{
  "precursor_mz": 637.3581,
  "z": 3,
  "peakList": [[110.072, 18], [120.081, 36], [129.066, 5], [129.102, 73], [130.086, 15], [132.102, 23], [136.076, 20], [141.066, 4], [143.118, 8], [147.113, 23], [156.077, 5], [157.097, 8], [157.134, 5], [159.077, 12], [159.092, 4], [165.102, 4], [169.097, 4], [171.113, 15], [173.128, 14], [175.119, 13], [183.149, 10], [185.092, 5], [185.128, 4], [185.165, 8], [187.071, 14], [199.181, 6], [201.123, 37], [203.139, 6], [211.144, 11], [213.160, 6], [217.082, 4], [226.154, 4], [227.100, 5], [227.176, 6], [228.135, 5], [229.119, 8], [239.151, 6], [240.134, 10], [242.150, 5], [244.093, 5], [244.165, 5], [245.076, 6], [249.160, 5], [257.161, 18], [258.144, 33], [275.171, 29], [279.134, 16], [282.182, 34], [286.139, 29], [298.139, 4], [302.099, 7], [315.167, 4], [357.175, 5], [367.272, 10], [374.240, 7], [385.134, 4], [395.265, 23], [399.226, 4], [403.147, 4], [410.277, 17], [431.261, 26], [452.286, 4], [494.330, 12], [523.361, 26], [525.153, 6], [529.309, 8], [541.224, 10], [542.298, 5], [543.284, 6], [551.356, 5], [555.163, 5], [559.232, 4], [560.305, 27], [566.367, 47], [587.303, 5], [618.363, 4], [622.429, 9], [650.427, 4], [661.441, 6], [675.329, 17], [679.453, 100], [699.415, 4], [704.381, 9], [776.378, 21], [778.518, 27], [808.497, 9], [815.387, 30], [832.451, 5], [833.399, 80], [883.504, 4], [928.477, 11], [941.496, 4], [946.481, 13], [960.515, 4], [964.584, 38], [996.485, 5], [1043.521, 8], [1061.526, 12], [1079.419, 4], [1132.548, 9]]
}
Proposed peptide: GVKPLAIVADLGTDEGVQK [99%]
Formula: C84H144N22O28
Calculated mass: 1909.0520 Da
Bonds covered: 13 of 18
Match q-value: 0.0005
Observed mass: 1909.052 Da
Residues whose order the peaks leave open: G1-V2, K3-A6, A9-D10
What each peak is:
| m/z | ion |
|---|---|
| 679.453 | b7 |
| 833.399 | y8 |
| 129.102 | a2 |
| 566.367 | b6 |
| 964.584 | b10 |
| 201.123 | internal DL-CO |
| 282.182 | internal PLA |
| 258.144 | y2-NH3 |
| 815.387 | y8-H2O |
| 286.139 | internal VAD |
| 275.171 | y2 |
| 778.518 | b8 |
| 560.305 | y5 |
| 431.261 | y4 |
| 147.113 | y1 |
| 395.265 | internal PLAI |
| 776.378 | y7 |
| 257.161 | y2-H2O |
| 410.277 | internal KPLA |
| 675.329 | y6 |
| 130.086 | y1-NH3 |
| 171.113 | internal VA |
| 187.071 | internal AD |
| 946.481 | y9 |
| 494.330 | internal PLAIV |
| 159.077 | internal GT |
| 211.144 | internal PL |
| 928.477 | y9-H2O |
| 183.149 | internal PL-CO |
| 1132.548 | y11 |
| 229.119 | internal DL |
| 143.118 | internal VA-CO |
| 157.097 | b2 |
| 185.165 | internal IV-CO |
| 374.240 | y3 |
| 302.099 | internal DEG |
| 213.160 | internal IV |
| 661.441 | b7-H2O |
| 245.076 | internal DE |
| 542.298 | y5-H2O |
| 157.134 | internal LA-CO |
| 228.135 | internal VQ |
| 357.175 | internal ADLG |
| 217.082 | internal TD |
| 141.066 | internal GT-H2O |
| 403.147 | internal GTDE |
| 399.226 | internal IVAD |
| 185.128 | internal LA |
| 226.154 | internal KP |

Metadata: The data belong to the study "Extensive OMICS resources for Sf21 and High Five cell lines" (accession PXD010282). Organisms in this study: Spodoptera frugiperda and Trichoplusia ni. The sample: strain: Sf21; material: cells; extract: tryptic peptides, high pH reversed-phase prefractionated; method: MaxQuant Andromeda peak list, HCD FTMS. Enzymatic digestion was performed using trypsin. Fragments with a clear isotope pattern were recalculated as singly charged ions.